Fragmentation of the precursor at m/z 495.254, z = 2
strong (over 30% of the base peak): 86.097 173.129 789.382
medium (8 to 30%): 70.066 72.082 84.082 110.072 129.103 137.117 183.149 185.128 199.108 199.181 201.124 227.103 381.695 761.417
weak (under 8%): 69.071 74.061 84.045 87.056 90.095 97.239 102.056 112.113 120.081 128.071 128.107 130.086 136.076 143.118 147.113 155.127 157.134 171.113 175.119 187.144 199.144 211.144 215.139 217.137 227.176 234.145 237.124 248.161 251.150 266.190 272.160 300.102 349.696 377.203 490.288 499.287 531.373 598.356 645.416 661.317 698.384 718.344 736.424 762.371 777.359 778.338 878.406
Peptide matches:
1. SIAC[Nethylmaleimide]IETK (0.99)
Molecular formula: C42H72N10O15S
Bonds covered: 6 of 7
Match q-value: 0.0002
Neutral mass: 988.493 Da
Order taken from the database: S1-I2
Marked peaks:
74.06: T immonium
84.05: E-18 immonium
84.08: K-17 immonium
86.10: L/I immonium
102.06: E immonium
129.10: y1-18
130.09: y1-17
147.11: y1
157.13: internal IA-28
173.13: a2
185.13: internal IA
201.12: b2
248.16: y2
272.16: b3
300.10: internal AC[Nethylmaleimide]
377.20: y3
490.29: y4
718.34: y5
789.38: y6

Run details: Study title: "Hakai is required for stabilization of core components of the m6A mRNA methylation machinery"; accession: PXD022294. Species of origin: Drosophila melanogaster. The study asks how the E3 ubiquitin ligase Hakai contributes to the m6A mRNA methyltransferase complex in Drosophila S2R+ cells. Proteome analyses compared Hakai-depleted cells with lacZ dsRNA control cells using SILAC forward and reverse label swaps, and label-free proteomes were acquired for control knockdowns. Sample conditions: strain: S2R+; material: cells; silac mix: Hakai knockdown (heavy) vs lacZ control knockdown (light), forward. The sample was digested using trypsin. Acquisition: HCD on Q Exactive Plus.